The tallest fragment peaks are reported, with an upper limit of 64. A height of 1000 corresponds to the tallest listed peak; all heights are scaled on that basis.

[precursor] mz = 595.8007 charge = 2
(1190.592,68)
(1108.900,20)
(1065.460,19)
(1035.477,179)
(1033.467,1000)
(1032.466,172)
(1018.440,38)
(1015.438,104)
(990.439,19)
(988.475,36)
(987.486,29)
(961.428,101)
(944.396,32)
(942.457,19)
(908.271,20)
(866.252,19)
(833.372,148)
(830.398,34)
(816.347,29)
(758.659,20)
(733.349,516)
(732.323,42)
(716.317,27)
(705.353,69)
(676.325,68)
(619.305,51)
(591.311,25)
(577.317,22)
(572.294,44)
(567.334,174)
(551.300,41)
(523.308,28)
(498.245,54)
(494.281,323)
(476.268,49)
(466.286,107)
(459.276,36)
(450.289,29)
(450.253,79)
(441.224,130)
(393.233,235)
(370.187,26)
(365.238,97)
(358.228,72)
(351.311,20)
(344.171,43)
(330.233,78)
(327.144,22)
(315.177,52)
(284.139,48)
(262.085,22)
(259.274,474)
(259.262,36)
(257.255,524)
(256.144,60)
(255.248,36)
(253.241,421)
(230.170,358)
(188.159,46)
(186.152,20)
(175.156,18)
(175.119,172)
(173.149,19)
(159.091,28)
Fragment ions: 175.119: y1 +R, 572.294: y5, 732.323: y6 +C(cam), 833.372: y7 +T, 358.228: b1 +(tmt)-Q, 459.276: b2 +T, 619.305: b3 +C(cam), 676.325: b4 +G, 733.349: b5 +G, 830.398: b6 +P, 344.171: y2-NH3, 441.224: y3-NH3, 498.245: y4-NH3, 816.347: y7-NH3, 716.317: b5-NH3, 330.233: a1, 591.311: a3, 705.353: a5, 1190.592: prec, 159.091: imm. W, 230.170: whole tag
Top hit: (tmt)-QTC(cam)GGPWR
Estimated confidence: confident, 99%
Modifications: a TMT 6/10/11-plex tag on the N-terminus and carbamidomethylation on C3 | Chemical formula: C48[13C]4H80N15[15N]O14S | Error: +0.3 ppm | Intensity explained: 30% | Cleavages seen: 7 of 7 | Order not fixed by the main ion series: none

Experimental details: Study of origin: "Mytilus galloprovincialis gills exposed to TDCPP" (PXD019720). The sample is from Mytilus galloprovincialis. Experimental condition: run type: fraction series; material: gills; mixed conditions: control, solvent control (acetone) and TDCPP 10 µg/L at 7 and 28 days; extract: high pH reversed-phase peptide fraction; fraction: fraction 5. Digestion: trypsin. MS/MS acquired on LTQ Orbitrap Elite.